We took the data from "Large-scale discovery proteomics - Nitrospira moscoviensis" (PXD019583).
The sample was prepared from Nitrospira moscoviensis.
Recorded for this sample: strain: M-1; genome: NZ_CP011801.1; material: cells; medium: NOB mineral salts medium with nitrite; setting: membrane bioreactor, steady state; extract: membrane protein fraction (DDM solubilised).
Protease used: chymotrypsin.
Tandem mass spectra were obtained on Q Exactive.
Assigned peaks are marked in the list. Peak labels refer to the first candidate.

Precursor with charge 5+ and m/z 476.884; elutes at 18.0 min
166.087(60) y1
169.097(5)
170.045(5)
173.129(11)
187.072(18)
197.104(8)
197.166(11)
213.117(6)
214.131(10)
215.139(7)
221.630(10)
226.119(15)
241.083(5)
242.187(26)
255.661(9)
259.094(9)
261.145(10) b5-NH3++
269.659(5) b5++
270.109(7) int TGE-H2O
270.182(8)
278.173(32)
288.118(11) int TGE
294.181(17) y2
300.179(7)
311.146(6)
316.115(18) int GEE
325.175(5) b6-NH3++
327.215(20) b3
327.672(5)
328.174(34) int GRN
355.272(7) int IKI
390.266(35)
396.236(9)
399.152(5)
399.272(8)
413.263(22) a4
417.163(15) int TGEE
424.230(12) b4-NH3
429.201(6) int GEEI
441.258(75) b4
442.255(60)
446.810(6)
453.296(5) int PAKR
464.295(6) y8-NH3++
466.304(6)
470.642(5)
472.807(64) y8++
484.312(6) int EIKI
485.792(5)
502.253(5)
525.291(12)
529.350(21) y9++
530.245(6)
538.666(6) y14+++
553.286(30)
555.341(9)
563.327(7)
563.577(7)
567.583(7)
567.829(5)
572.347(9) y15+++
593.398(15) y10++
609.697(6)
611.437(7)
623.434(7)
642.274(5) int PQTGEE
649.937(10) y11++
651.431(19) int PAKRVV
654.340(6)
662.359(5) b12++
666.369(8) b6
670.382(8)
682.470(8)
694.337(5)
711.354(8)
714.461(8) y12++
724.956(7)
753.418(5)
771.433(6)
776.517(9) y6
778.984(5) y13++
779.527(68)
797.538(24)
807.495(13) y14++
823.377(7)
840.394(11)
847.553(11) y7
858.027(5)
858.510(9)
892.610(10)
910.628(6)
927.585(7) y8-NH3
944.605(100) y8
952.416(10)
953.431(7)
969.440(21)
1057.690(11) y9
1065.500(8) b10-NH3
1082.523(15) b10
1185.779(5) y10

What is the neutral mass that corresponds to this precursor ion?
2379.384 Da = 5 × (m/z − 1.00728).

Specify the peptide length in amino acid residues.
21 residues in total.

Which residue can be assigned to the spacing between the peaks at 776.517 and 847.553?
Subtraction gives 71.036, which matches the residue mass of alanine (A) (71.037).

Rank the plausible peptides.
IGRNPQTGEEIKIPAKRVVKF - almost certain, 99%

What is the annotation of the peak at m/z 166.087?
m/z 166.087, ion y1, the last residue (F), charge 1+.

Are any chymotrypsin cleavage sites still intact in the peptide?
No missed cleavages.